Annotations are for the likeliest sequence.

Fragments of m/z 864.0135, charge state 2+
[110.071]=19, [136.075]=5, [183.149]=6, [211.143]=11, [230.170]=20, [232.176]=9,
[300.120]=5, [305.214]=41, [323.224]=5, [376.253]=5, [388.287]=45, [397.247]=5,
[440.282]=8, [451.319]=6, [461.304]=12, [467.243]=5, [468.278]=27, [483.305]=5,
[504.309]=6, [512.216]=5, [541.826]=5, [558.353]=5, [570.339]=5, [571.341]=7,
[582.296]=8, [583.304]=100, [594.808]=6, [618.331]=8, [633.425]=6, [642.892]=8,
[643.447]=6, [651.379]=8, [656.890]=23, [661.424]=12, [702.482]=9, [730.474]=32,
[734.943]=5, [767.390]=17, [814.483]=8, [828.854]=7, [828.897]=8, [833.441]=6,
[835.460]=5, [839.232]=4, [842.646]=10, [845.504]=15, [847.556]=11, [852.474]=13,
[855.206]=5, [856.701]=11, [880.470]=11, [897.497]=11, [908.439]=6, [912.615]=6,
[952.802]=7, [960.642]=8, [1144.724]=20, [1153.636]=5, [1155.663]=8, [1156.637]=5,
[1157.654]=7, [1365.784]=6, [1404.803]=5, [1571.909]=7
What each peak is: 847.556 [y5] | 960.642 [y6] | 1144.724 [y8] | 468.278 [b1] | 583.304 [b2] | 767.390 [b4] | 880.470 [b5] | 656.890 [b6++] | 397.247 [y4-H2O] | 440.282 [a1] | 852.474 [a5] | 300.120 [internal DPS] | 633.425 [internal SLK(+304.21)] | 643.447 [internal LK(+304.21)P] | 730.474 [internal PSLK(+304.21)] | 136.075 [Imm-Y] | 305.214 [intact tag]
Match: (+304.21)-YDPSLK(+304.21)PLSV, firm
PTMs: a TMTpro tag on the N-terminus and a TMTpro tag on K6; Molecular formula: C68[13C]14H133N13[15N]4O22; Theoretical neutral mass: 1726.0162 Da; Mass error: -2.2 ppm; Matched intensity: 46%; Bond coverage: 5 of 9; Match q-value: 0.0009; Precursor neutral mass: 1726.012 Da; Peptide ends: one end was not made by the enzyme

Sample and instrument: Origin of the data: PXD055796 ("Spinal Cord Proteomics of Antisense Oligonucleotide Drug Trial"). organism=Homo sapiens. The sample: run type: fraction series; material: spinal cord tissue; extract: high-pH reversed-phase peptide fraction; fraction: 06. Digestion enzyme: trypsin. Instrument: Orbitrap Astral; fragmentation: HCD.